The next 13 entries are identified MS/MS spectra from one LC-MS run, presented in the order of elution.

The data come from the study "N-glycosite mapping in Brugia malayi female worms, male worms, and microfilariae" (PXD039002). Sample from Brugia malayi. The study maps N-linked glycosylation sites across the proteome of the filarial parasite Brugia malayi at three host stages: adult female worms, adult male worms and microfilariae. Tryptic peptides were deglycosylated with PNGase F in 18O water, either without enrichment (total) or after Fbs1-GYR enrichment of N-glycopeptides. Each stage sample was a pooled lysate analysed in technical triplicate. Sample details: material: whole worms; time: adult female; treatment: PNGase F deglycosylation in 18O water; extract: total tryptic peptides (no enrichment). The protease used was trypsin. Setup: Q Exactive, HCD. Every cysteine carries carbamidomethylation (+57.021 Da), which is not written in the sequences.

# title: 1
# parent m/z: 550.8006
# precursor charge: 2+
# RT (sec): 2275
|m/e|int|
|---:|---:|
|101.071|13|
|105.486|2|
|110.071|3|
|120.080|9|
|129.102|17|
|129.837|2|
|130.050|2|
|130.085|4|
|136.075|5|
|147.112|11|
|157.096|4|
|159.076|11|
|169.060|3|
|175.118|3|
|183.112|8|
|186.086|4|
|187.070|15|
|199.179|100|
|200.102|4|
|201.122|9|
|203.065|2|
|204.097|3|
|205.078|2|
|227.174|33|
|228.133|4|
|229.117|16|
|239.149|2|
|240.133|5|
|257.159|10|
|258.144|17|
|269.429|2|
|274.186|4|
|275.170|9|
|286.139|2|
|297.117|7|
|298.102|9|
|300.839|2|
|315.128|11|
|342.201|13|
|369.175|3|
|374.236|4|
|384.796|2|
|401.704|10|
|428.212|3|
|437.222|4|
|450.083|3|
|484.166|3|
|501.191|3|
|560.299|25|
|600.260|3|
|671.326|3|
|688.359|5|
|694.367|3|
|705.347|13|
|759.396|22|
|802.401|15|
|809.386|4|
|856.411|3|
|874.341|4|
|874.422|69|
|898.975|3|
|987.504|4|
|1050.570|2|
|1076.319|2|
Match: LLDAQGEVQK
Assignment confidence: 99%
Chemical formula: C47H81N13O17
Source protein: Selenoprotein F (Bm7150, A0A0I9N4I2)
Order not shown by the fragments: G6-E7
Fragment assignments: 147.112 y1 +K; 275.170 y2 +Q; 374.236 y3 +V; 560.299 y5 +GE; 688.359 y6 +Q; 759.396 y7 +A; 874.422 y8 +D; 987.504 y9 +L; 227.174 b2 +LL; 342.201 b3 +D; 129.102 y1-H2O; 130.085 y1-NH3; 257.159 y2-H2O; 258.144 y2-NH3; 671.326 y6-NH3; 856.411 y8-H2O; 199.179 a2; 159.076 internal DA-CO; 186.086 internal QG; 187.070 internal DA; 200.102 internal AQ; 201.122 internal LD-CO; 228.133 internal VQ; 229.117 internal LD; 286.139 internal GEV; 315.128 internal DAQ; 428.212 internal LDAQ; 101.071 Imm-Q

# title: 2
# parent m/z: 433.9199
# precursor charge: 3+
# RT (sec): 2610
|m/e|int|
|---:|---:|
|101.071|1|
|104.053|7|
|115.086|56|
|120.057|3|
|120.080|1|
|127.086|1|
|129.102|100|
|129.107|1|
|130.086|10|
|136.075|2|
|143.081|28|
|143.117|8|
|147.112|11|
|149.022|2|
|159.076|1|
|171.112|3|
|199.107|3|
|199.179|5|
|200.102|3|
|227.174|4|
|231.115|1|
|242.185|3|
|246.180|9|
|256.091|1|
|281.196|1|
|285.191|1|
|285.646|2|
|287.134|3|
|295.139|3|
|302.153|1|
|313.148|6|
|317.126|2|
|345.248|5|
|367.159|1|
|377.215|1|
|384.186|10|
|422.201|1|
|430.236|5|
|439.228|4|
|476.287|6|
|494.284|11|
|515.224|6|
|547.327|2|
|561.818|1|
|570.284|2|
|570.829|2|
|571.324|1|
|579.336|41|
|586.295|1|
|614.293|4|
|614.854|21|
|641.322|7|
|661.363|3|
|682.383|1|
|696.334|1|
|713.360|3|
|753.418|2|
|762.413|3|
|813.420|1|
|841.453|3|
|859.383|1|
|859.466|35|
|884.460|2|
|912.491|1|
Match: AAGLKPTNAMVVK
Assignment confidence: 99%
Chemical formula: C57H102N16O16S
Source protein: BMA-MLC-3 (bma-mlc-3, A0A0I9N6H9)
Order not shown by the fragments: none
Fragment assignments: 147.112 y1 +K; 246.180 y2 +V; 345.248 y3 +V; 476.287 y4 +M; 547.327 y5 +A; 661.363 y6 +N; 762.413 y7 +T; 859.466 y8 +P; 430.236 y8++; 494.284 y9++ +K; 579.336 y11++ +GL; 614.854 y12++ +A; 143.081 b2 +AA; 200.102 b3 +G; 753.418 b8; 377.215 b8++; 129.102 y1-H2O; 130.086 y1-NH3; 841.453 y8-H2O; 115.086 a2; 143.117 internal GL-CO; 171.112 internal GL; 199.107 internal PT; 231.115 internal MV; 242.185 internal LK; 287.134 internal TNA; 295.139 internal PTN-H2O; 302.153 internal AMV; 313.148 internal PTN; 317.126 internal NAM; 384.186 internal PTNA; 515.224 internal PTNAM; 614.293 internal PTNAMV; 104.053 Imm-M

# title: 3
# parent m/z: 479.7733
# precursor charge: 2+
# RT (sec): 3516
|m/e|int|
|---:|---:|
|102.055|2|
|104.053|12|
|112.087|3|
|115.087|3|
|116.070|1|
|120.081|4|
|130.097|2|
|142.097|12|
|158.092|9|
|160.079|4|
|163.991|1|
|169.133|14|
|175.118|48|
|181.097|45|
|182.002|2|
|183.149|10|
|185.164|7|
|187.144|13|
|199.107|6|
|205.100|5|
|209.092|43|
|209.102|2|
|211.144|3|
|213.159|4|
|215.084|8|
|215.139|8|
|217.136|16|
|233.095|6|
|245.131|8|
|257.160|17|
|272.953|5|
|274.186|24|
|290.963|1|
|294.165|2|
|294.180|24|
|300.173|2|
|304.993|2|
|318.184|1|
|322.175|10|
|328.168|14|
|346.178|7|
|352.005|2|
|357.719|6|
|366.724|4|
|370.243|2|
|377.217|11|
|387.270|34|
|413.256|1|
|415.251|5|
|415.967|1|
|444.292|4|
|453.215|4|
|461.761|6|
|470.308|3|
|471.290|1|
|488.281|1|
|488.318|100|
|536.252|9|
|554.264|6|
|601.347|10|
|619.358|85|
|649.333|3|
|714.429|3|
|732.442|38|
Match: EPIMTIVR
Assignment confidence: 99%
Chemical formula: C42H75N11O12S
Order not shown by the fragments: none
Fragment assignments: 175.118 y1 +R; 274.186 y2 +V; 387.270 y3 +I; 488.318 y4 +T; 619.358 y5 +M; 732.442 y6 +I; 366.724 y6++; 415.251 y7++ +P; 158.092 y1-NH3; 257.160 y2-NH3; 370.243 y3-NH3; 470.308 y4-H2O; 471.290 y4-NH3; 601.347 y5-H2O; 714.429 y6-H2O; 357.719 y6-H2O++; 209.092 b2-H2O; 322.175 b3-H2O; 453.215 b4-H2O; 554.264 b5-H2O; 102.055 a1; 199.107 a2; 183.149 internal PI-CO; 185.164 internal IV-CO; 187.144 internal TI-CO; 205.100 internal MT-CO; 211.144 internal PI; 213.159 internal IV; 215.084 internal MT-H2O; 215.139 internal TI; 217.136 internal IM-CO; 233.095 internal MT; 245.131 internal IM; 328.168 internal IMT-H2O; 346.178 internal IMT; 104.053 Imm-M; 112.087 Imm-R-NH3

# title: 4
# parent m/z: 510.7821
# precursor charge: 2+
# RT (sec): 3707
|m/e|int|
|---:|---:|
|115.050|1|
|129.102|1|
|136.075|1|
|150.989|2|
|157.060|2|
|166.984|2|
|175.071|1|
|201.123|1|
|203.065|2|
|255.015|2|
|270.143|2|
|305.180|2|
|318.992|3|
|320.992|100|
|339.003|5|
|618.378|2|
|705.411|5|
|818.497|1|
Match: SDISSLIGTK
Assignment confidence: 90%
Chemical formula: C43H77N11O17
Source protein: Bm7619 (Bm7619, A0A0H5SCY5)
Order not shown by the fragments: S1-D2, S5-I7, G8-K10
Fragment assignments: 305.180 y3 +GTK; 618.378 y6 +SLI; 705.411 y7 +S; 818.497 y8 +I; 203.065 b2 +SD; 129.102 y1-H2O; 175.071 a2

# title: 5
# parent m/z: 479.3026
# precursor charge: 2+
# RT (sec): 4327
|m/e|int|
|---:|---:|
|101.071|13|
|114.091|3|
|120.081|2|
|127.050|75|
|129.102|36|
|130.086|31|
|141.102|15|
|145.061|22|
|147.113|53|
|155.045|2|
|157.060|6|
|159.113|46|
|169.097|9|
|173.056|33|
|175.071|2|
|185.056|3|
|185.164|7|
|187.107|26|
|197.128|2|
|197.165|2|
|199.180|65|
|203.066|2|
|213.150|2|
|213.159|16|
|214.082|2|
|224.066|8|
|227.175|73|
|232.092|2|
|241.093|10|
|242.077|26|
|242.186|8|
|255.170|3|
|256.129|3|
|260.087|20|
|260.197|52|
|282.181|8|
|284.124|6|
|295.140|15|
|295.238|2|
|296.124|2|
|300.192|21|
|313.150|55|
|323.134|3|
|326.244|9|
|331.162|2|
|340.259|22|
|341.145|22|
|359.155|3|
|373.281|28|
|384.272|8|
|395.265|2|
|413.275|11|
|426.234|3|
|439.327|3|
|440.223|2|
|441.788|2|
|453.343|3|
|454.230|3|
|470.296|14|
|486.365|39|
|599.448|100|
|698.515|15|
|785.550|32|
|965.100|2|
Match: GDSVIIILK
Assignment confidence: 99%
Chemical formula: C44H80N10O13
Source protein: Small nuclear ribonucleoprotein Sm D2 (bma-snr-4, A0A0H5SL87)
Order not shown by the fragments: G1-D2
Fragment assignments: 147.113 y1 +K; 260.197 y2 +L; 373.281 y3 +I; 486.365 y4 +I; 599.448 y5 +I; 698.515 y6 +V; 785.550 y7 +S; 173.056 b2 +GD; 260.087 b3 +S; 359.155 b4 +V; 129.102 y1-H2O; 130.086 y1-NH3; 242.186 y2-H2O; 384.272 y7-H2O++; 441.788 y8-H2O++; 155.045 b2-H2O; 242.077 b3-H2O; 341.145 b4-H2O; 454.230 b5-H2O; 145.061 a2; 232.092 a3; 331.162 a4; 470.296 precursor-H2O++; 159.113 internal SV-CO; 169.097 internal SV-H2O; 175.071 internal DS-CO; 185.056 internal DS-H2O; 185.164 internal VI-CO; 187.107 internal SV; 199.180 internal II-CO; 203.066 internal DS; 213.159 internal VI; 227.175 internal II; 282.181 internal SVI-H2O; 300.192 internal SVI; 326.244 internal VII; 340.259 internal III; 413.275 internal SVII; 439.327 internal VIII; 453.343 internal IIIL

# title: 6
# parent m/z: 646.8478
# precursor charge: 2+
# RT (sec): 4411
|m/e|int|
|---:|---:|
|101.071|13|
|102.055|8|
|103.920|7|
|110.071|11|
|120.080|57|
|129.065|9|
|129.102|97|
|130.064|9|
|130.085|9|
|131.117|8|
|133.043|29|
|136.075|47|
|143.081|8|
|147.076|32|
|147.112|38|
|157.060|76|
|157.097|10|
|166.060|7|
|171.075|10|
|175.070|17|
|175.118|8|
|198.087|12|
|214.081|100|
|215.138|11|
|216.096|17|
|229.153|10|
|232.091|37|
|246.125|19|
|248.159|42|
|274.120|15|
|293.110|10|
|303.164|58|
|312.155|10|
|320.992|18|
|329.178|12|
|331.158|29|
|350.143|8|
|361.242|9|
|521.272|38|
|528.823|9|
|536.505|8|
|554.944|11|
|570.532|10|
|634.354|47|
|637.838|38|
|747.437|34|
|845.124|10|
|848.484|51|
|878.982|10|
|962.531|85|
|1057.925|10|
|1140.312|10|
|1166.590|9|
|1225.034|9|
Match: SSGVNTLLCLTK
Assignment confidence: 99%
Chemical formula: C54H97N15O19S
Source protein: Peroxisomal membrane protein PEX14 (Bma-prx-14, A0A0K0JIB2)
Order not shown by the fragments: none
Fragment assignments: 147.112 y1 +K; 248.159 y2 +T; 361.242 y3 +L; 521.272 y4 +C; 634.354 y5 +L; 747.437 y6 +L; 848.484 y7 +T; 962.531 y8 +N; 175.070 b2 +SS; 232.091 b3 +G; 331.158 b4 +V; 129.102 y1-H2O; 130.085 y1-NH3; 157.060 b2-H2O; 214.081 b3-H2O; 147.076 a2; 303.164 a4; 637.838 precursor-H2O++; 157.097 internal GV; 198.087 internal NT-H2O; 215.138 internal TL; 216.096 internal NT; 246.125 internal LC-CO; 274.120 internal LC; 329.178 internal NTL; 133.043 Imm-C(cam)

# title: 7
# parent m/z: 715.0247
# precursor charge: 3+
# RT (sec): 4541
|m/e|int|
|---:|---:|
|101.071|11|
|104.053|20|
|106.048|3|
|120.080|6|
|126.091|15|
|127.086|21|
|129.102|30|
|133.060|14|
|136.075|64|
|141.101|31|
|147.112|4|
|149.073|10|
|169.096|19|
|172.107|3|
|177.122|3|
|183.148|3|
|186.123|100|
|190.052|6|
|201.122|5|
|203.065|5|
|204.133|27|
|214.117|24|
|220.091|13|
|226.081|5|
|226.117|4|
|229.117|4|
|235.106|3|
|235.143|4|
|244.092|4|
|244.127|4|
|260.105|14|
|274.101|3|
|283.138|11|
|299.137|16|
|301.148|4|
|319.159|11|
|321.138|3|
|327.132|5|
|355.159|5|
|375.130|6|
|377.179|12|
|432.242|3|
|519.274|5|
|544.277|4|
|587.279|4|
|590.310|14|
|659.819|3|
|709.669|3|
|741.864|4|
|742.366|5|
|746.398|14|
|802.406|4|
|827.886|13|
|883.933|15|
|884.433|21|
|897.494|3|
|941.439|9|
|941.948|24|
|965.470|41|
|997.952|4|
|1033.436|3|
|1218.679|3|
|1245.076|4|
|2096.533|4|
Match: NVYYADSVKDEIGVASLDGK
Assignment confidence: 99%
Chemical formula: C94H147N23O34
Source protein: BMA-NID-1, isoform d (bma-nid-1, A0A0J9XW05)
Order not shown by the fragments: N1-V2, A5-I12, G13-V14
Fragment assignments: 147.112 y1 +K; 204.133 y2 +G; 319.159 y3 +D; 432.242 y4 +L; 519.274 y5 +S; 590.310 y6 +A; 746.398 y8 +GV; 802.406 y16++; 883.933 y17++ +Y; 965.470 y18++ +Y; 214.117 b2 +NV; 377.179 b3 +Y; 129.102 y1-H2O; 301.148 y3-H2O; 186.123 a2; 201.122 internal SL; 203.065 internal DS; 229.117 internal LD; 235.106 internal YA; 244.127 internal KD; 274.101 internal ADS; 299.137 internal YY-CO; 327.132 internal YY; 136.075 Imm-Y; 884.433 y17++ iso1

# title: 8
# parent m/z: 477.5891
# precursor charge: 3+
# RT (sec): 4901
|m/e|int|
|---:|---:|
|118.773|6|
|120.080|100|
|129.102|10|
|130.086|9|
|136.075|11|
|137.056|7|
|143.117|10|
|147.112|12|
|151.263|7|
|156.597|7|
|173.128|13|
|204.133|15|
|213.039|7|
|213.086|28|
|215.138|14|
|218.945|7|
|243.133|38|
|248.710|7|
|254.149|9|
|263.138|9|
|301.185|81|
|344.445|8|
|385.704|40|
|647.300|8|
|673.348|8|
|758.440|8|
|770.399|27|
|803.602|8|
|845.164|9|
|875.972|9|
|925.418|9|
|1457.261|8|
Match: LELASFPDSGLPGK
Assignment confidence: 90%
Chemical formula: C65H103N15O21
Order not shown by the fragments: L1-E2, L3-F6, D8-L11
Fragment assignments: 147.112 y1 +K; 204.133 y2 +G; 301.185 y3 +P; 673.348 y7; 770.399 y8 +P; 385.704 y8++; 243.133 b2 +LE; 129.102 y1-H2O; 130.086 y1-NH3; 215.138 a2; 213.086 internal PD; 120.080 Imm-F

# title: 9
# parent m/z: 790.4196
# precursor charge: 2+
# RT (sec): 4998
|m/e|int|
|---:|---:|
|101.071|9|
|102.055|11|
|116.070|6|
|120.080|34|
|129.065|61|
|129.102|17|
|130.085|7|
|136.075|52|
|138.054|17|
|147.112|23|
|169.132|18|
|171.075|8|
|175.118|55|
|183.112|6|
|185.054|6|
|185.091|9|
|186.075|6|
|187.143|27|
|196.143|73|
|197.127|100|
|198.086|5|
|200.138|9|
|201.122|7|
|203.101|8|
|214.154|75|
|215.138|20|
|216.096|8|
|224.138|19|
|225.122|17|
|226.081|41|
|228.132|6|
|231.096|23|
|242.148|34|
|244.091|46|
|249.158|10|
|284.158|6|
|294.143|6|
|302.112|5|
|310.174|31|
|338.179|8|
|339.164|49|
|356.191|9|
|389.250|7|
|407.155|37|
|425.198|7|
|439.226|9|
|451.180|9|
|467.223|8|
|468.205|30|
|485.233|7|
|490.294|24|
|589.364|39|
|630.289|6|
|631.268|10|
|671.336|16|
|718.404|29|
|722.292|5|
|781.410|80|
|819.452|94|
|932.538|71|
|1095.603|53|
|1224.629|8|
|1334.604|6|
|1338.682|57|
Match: QINEYITEVTTIR
Assignment confidence: 99%
Chemical formula: C69H114N18O24
Order not shown by the fragments: Q1-I2, T11-I12
Fragment assignments: 175.118 y1 +R; 389.250 y3 +TI; 490.294 y4 +T; 589.364 y5 +V; 718.404 y6 +E; 819.452 y7 +T; 932.538 y8 +I; 1095.603 y9 +Y; 1224.629 y10 +E; 1338.682 y11 +N; 242.148 b2 +QI; 356.191 b3 +N; 485.233 b4 +E; 224.138 b2-H2O; 225.122 b2-NH3; 338.179 b3-H2O; 339.164 b3-NH3; 467.223 b4-H2O; 468.205 b4-NH3; 630.289 b5-H2O; 631.268 b5-NH3; 101.071 a1; 214.154 a2; 781.410 precursor-H2O++; 183.112 internal VT-H2O; 185.091 internal TT-H2O; 187.143 internal IT-CO; 197.127 internal IT-H2O; 200.138 internal IN-CO; 201.122 internal VT; 203.101 internal TT; 215.138 internal IT; 216.096 internal NE-CO; 226.081 internal NE-H2O; 228.132 internal IN; 231.096 internal TE; 244.091 internal NE; 407.155 internal NEY; 102.055 Imm-E; 136.075 Imm-Y

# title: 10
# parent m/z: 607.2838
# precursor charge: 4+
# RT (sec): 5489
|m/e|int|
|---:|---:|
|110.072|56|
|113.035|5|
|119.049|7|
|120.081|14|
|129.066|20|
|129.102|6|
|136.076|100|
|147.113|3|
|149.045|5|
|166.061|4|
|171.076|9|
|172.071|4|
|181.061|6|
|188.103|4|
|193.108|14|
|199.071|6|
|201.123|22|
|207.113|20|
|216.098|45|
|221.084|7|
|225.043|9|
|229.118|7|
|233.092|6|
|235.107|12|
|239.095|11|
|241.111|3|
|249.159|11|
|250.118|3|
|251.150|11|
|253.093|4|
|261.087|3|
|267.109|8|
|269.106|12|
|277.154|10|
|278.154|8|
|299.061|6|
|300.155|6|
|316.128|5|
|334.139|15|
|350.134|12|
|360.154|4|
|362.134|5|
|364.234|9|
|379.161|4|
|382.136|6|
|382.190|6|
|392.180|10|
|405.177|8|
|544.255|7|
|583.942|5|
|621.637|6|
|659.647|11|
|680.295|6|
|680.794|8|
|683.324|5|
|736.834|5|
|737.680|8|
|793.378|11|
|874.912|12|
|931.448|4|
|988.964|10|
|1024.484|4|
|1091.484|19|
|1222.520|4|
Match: TNYADLYLIHMPTSFDHEMK
Assignment confidence: 99%
Chemical formula: C109H160N26O33S2
Source protein: Bm2042 (Bm1_31490, A0A0H5SR66)
Order not shown by the fragments: T1-N2, P12-D16, H17-E18
Fragment assignments: 147.113 y1 +K; 278.154 y2 +M; 544.255 y4 +HE; 1091.484 y9; 1222.520 y10 +M; 680.295 y11++ +H; 736.834 y12++ +I; 793.378 y13++ +L; 874.912 y14++ +Y; 931.448 y15++ +L; 988.964 y16++ +D; 659.647 y16+++; 1024.484 y17++ +A; 683.324 y17+++; 737.680 y18+++ +Y; 216.098 b2 +TN; 379.161 b3 +Y; 129.102 y1-H2O; 199.071 b2-NH3; 362.134 b3-NH3; 188.103 a2; 201.123 internal DL-CO; 207.113 internal YA-CO; 229.118 internal DL; 235.107 internal YA; 241.111 internal HM-CO; 249.159 internal LY-CO; 251.150 internal IH; 253.093 internal DH; 267.109 internal HE; 269.106 internal HM; 277.154 internal LY; 300.155 internal ADL; 350.134 internal YAD; 364.234 internal LIH; 382.136 internal DHE; 382.190 internal IHM; 392.180 internal DLY; 110.072 Imm-H; 120.081 Imm-F; 136.076 Imm-Y; 680.794 y11++ iso1

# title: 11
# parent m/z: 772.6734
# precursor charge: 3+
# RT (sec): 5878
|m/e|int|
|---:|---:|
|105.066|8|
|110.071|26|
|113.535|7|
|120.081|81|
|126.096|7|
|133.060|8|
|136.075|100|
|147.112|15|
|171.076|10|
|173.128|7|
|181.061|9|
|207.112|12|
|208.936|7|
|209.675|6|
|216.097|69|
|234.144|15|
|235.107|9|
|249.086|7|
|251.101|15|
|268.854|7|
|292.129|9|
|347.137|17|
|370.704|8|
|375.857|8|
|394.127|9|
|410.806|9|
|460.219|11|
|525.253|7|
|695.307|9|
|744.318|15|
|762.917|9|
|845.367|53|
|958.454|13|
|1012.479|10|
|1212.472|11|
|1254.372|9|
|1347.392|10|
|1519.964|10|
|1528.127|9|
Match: SQMITQEDYDFITSYEMSK
Assignment confidence: 90%
Chemical formula: C100H150N22O37S2
Source protein: V-type proton ATPase subunit H (bma-vha-15, A0A0K0JKD9)
Order not shown by the fragments: S1-Q2, T5-F11, S14-M17
Fragment assignments: 147.112 y1 +K; 234.144 y2 +S; 744.318 y6; 845.367 y7 +T; 958.454 y8 +I; 216.097 b2 +SQ; 347.137 b3 +M; 460.219 b4 +I; 251.101 internal SY; 120.081 Imm-F; 136.075 Imm-Y

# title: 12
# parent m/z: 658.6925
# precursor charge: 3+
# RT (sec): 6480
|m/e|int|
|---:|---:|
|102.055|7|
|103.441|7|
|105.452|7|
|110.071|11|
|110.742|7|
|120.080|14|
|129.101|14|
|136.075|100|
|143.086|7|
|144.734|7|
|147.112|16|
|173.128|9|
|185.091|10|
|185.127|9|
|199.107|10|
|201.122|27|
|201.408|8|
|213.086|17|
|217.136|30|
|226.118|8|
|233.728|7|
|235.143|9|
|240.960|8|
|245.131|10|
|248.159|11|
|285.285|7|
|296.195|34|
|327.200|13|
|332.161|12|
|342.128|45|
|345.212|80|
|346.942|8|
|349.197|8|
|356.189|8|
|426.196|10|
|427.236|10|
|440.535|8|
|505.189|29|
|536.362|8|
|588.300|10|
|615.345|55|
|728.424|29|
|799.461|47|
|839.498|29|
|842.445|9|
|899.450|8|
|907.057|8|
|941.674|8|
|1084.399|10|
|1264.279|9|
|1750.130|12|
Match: ISIMIPDEYIAIGNVPTK
Assignment confidence: 90%
Chemical formula: C90H148N20O27S
Source protein: Bm2684 (bma-ttr-5.1, A0A0K0J707)
Order not shown by the fragments: I1-S2, I3-E8, Y9-I10, G13-V15
Fragment assignments: 147.112 y1 +K; 248.159 y2 +T; 345.212 y3 +P; 615.345 y6 +GNV; 728.424 y7 +I; 799.461 y8 +A; 201.122 b2 +IS; 899.450 b8; 129.101 y1-H2O; 327.200 y3-H2O; 296.195 b3-H2O; 427.236 b4-H2O; 173.128 a2; 185.091 internal PD-CO; 185.127 internal IA; 199.107 internal PT; 213.086 internal PD; 217.136 internal IM-CO; 245.131 internal IM; 332.161 internal SIM; 342.128 internal PDE; 356.189 internal AIGN; 505.189 internal PDEY; 102.055 Imm-E; 136.075 Imm-Y

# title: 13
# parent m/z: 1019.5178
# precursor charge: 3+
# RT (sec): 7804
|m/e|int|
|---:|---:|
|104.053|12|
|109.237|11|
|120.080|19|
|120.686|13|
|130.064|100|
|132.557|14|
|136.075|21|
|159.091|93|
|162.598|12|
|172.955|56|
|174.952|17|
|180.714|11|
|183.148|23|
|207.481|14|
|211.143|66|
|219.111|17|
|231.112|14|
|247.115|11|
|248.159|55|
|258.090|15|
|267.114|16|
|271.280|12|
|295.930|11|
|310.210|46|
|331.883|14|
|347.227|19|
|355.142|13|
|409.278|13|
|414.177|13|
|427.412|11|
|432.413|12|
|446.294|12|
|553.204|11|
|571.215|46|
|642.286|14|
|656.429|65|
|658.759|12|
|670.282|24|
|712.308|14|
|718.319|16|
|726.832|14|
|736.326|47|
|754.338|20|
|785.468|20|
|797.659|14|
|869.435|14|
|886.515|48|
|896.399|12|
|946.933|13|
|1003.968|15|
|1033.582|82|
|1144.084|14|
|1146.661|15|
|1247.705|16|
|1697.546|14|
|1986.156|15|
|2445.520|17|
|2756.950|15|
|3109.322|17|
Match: YMGSLTTPPCSEVVTWTIFTEPIVVTK
Assignment confidence: 90%
Chemical formula: C140H218N30O42S2
Source protein: Carbonic anhydrase (Bma-cah-3, A0A0I9N4W9)
Order not shown by the fragments: Y1-T7, P8-W16, P22-I23, T26-K27
Fragment assignments: 248.159 y2 +TK; 347.227 y3 +V; 446.294 y4 +V; 656.429 y6 +PI; 785.468 y7 +E; 886.515 y8 +T; 1033.582 y9 +F; 1146.661 y10 +I; 1247.705 y11 +T; 754.338 b7; 736.326 b7-H2O; 267.114 a2; 310.210 internal PIV; 355.142 internal PPC; 409.278 internal PIVV; 571.215 internal PPCSE; 670.282 internal PPCSEV; 104.053 Imm-M; 120.080 Imm-F; 136.075 Imm-Y; 159.091 Imm-W